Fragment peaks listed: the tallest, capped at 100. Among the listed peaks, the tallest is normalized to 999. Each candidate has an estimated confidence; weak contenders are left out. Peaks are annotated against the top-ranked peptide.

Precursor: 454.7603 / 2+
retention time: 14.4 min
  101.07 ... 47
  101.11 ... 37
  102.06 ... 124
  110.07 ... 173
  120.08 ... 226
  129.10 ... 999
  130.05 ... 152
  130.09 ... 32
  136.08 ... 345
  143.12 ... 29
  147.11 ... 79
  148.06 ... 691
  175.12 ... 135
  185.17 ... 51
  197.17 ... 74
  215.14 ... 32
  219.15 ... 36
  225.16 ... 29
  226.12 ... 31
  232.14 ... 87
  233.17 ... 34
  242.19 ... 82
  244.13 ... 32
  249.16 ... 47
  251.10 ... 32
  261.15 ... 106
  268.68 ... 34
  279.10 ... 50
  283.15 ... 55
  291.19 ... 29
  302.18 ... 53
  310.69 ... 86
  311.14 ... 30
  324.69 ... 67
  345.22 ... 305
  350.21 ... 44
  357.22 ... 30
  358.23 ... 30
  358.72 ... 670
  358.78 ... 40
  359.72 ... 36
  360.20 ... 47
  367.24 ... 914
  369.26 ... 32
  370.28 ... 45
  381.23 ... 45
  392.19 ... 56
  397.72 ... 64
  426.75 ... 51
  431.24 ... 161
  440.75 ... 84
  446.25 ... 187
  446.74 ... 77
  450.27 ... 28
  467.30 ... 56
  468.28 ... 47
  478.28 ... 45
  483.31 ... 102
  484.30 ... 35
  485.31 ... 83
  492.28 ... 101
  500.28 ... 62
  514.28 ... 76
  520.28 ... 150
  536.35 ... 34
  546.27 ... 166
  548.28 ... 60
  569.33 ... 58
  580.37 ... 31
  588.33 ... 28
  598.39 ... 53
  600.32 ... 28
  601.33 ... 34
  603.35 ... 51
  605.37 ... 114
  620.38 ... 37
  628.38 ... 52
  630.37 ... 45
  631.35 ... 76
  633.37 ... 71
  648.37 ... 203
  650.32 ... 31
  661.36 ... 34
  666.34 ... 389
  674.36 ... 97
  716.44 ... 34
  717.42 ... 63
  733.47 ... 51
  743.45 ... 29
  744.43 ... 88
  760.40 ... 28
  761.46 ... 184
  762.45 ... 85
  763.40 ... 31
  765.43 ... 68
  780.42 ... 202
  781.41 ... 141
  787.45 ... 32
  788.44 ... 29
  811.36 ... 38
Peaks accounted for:
m/z 148.06: y1 +E
m/z 261.15: y2 +L
m/z 780.42: y6
m/z 242.19: b2 +KL
m/z 370.28: b3 +K
m/z 485.31: b4 +D
m/z 648.37: b5 +Y
m/z 324.69: b5++
m/z 761.46: b6 +L
m/z 381.23: b6++
m/z 130.05: y1-H2O
m/z 225.16: b2-NH3
m/z 467.30: b4-H2O
m/z 468.28: b4-NH3
m/z 630.37: b5-H2O
m/z 631.35: b5-NH3
m/z 743.45: b6-H2O
m/z 101.11: a1
m/z 620.38: a5
m/z 733.47: a6
m/z 446.25: precursor-NH3++
m/z 357.22: internal LKD
m/z 392.19: internal DYL
m/z 520.28: internal LKDY
m/z 102.06: imm. E
m/z 136.08: imm. Y
Best match: KLKDYLE
Confidence in the match: 0.99
Modifications: none
Calculated mass: 907.5015 Da
Cleavages seen: 6 of 6
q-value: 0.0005
From protein: RNA polymerase sigma factor SigA (sigA, A0A8S0Y4Z0)
Location: 389-395
Protein's organism: Acididesulfobacillus acetoxydans
Observed mass: 907.506 Da
Order not fixed by the main ion series: none
Further peaks fit a co-eluting peptide: LVRNPHYFLKDAQGR, charge 4, m/z 454.25; its peaks: y1 175.12, y2 232.14, y3 360.20, b3 369.26, y4 431.24, b4 483.31, y5 546.27, b6 717.42

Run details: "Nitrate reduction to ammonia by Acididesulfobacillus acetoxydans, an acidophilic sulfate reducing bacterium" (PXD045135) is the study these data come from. The biological material was derived from Acididesulfobacillus acetoxydans. Recorded for this sample: strain: DSM 29876; material: cells; medium: anoxic basal medium with glycerol and yeast extract; time: mid-exponential phase; treatment: nitrate as electron acceptor (20 mM nitrate). Proteolytic enzyme: trypsin. Spectra were acquired by HCD fragmentation; the instrument was Orbitrap Exploris 480.